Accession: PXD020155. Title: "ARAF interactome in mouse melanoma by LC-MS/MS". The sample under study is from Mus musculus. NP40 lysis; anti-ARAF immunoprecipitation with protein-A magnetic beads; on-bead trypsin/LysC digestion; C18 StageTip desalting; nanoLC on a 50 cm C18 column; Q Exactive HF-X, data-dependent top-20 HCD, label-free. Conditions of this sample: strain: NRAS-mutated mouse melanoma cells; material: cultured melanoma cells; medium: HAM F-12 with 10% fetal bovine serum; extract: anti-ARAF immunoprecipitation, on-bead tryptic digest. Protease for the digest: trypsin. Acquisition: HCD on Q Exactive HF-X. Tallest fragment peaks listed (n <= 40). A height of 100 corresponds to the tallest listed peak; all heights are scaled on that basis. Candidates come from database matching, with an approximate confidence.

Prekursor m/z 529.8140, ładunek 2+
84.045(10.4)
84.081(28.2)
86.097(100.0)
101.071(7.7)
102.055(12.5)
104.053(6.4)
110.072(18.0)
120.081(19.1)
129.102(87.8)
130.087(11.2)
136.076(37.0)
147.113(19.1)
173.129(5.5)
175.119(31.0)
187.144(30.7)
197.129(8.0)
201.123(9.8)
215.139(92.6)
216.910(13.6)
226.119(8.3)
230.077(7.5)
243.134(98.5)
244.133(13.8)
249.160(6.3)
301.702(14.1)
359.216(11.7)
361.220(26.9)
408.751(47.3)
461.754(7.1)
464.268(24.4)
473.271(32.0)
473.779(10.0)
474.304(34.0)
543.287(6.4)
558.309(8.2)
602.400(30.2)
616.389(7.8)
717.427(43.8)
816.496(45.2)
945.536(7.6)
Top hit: LEVDKLSVR
P(correct): 99%
Also possible: none in contention
PTMs: none; Molecular formula: C46H83N13O15; Precursor error: +0.3 ppm; Backbone bonds with an ion: 7 of 8; Protein's organism: Mus musculus
Peak labels: 86.097 imm L/I, 243.134 b2, 215.139 a2, 408.751 y7++, 816.496 y7, 717.427 y6, 474.304 y4, 473.271 y8++, 175.119 y1, 602.400 y5, 84.081 imm K-NH3, 361.220 y3, 464.268 y8-H2O++, 301.702 y5++, 102.055 imm E, 359.216 y6++, 84.045 imm E-H2O, 201.123 internal LS, 945.536 y8, 173.129 internal LS-CO